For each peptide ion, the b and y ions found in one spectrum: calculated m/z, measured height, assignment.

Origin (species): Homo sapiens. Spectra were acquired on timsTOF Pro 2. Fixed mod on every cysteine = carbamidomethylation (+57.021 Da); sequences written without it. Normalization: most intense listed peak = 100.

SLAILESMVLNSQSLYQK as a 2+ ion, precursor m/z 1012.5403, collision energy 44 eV
272.160	100	b3
385.245	70	b4
438.235	73	y3
498.329	26	b5
551.319	18	y4
627.371	26	b6
638.351	19	y5
714.403	34	b7
766.409	45	y6
845.444	48	b8
853.441	85	y7
944.512	49	b9
967.484	44	y8
1080.568	64	y9
1310.677	26	y11
1397.709	54	y12
1526.752	20	y13

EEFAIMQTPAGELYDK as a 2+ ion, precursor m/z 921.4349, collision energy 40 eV
259.092	61	b2
262.140	15	y2
406.161	100	b3
425.203	81	y3
477.198	52	b4
538.287	32	y4
590.282	52	b5
667.330	31	y5
721.323	34	b6
724.351	24	y6
795.388	32	y7
849.381	41	b7
892.441	40	y8
950.429	16	b8
993.489	28	y9
1121.547	41	y10
1175.540	26	b11
1252.588	71	y11
1304.583	13	b12
1365.672	19	y12
1417.667	27	b13
1436.709	22	y13

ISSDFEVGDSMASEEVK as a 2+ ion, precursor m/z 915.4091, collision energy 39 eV
375.224	100	y3
403.182	87	b4
504.266	21	y4
550.251	21	b5
591.298	50	y5
662.336	64	y6
679.293	67	b6
778.362	40	b7
793.376	36	y7
835.383	29	b8
880.408	7	y8
950.410	31	b9
995.435	59	y9
1052.456	44	y10
1151.525	33	y11
1239.520	55	b12
1280.568	46	y12
1629.695	22	y15

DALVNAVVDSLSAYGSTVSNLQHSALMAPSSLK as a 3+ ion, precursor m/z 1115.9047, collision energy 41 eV
300.155	38	b3
399.224	22	b4
513.267	89	b5
584.304	100	b6
602.351	32	y6
683.372	33	b7
782.441	29	b8
846.475	36	y8
892.472	29	y17++
964.499	33	y19++
984.500	60	b10
1004.544	16	y10
1046.031	34	y20++
1081.549	34	y21++
1125.065	46	y22++
1181.607	25	y23++
1184.616	36	b12
1282.637	43	y25++
1332.171	62	y26++
1381.705	43	y27++
1382.746	27	y13
1474.245	20	y29++
1475.738	56	b15
1523.779	15	y30++

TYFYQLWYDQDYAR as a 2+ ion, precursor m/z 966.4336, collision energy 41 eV
246.156	79	y2
265.118	100	b2
409.219	43	y3
412.187	46	b3
524.246	97	y4
575.250	34	b4
652.305	45	y5
703.309	48	b5
767.332	53	y6
816.393	25	b6
930.395	37	y7
1116.474	57	y8
1229.559	58	y9
1357.617	48	y10

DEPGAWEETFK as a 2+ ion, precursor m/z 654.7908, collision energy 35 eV
245.077	30	b2
294.181	27	y2
342.130	30	b3
395.229	51	y3
470.188	19	b5
524.271	60	y4
653.314	55	y5
656.267	23	b6
839.393	65	y6
910.430	38	y7
967.452	100	y8
1064.505	75	y9

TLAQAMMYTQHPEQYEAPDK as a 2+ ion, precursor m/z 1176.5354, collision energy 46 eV
359.193	38	y3
430.230	100	y4
485.272	67	b5
850.394	67	y7
910.416	89	b8
1213.548	32	y10